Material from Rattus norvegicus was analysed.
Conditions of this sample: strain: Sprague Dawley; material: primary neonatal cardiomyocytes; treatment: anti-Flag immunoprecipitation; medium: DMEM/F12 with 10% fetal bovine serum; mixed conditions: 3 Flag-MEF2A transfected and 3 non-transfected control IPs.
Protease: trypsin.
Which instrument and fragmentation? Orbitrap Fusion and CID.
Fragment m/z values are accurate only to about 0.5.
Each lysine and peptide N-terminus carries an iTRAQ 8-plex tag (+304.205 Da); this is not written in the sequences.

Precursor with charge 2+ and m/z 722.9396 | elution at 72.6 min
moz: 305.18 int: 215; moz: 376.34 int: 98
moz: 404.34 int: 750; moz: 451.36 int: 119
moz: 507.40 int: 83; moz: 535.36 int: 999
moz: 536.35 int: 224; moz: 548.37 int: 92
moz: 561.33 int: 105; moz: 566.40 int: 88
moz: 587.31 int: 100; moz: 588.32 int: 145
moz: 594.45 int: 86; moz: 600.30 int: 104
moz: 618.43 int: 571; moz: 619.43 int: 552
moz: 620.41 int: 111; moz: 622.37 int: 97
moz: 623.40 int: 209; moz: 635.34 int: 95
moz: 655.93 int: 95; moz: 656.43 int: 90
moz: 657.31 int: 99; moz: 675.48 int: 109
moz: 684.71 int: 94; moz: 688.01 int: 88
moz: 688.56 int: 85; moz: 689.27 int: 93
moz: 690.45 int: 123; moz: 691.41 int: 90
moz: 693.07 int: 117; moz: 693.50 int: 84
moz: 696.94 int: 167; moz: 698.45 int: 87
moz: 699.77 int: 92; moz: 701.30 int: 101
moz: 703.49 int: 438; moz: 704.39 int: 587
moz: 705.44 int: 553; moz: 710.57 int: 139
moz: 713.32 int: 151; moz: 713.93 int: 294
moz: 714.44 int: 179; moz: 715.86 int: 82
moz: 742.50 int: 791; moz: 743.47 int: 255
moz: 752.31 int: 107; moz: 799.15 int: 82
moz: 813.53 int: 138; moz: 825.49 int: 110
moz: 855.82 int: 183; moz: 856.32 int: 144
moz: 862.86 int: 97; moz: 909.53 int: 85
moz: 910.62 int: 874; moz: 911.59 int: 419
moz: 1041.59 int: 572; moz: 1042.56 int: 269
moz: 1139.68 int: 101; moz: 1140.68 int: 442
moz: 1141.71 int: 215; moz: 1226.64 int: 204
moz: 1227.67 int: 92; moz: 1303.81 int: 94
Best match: VMPAPPPK
Match probability: 0.98
Formula: C53[13C]14H113N15[15N]2O15S | Monoisotopic mass: 1443.8733 Da | Precursor mass error: -6.0 ppm | Intensity explained: 46% | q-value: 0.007 | Source protein: Eukaryotic translation initiation factor 4B (Eif4b, Q5RKG9) | Taxon: Rattus norvegicus | Order not fixed by the main ion series: none
Assigned peaks: {"b2": 535.36, "y6": 910.62, "y4": 742.50, "b1": 404.34, "y7": 1041.59, "b4": 703.49, "y6 iso1": 911.59, "p-H2O++": 713.93, "y7 iso1": 1042.56, "y4 iso1": 743.47, "b2 iso1": 536.35, "y5": 813.53, "y1": 451.36, "a4": 675.48, "a1": 376.34, "y2": 548.37, "a2": 507.40}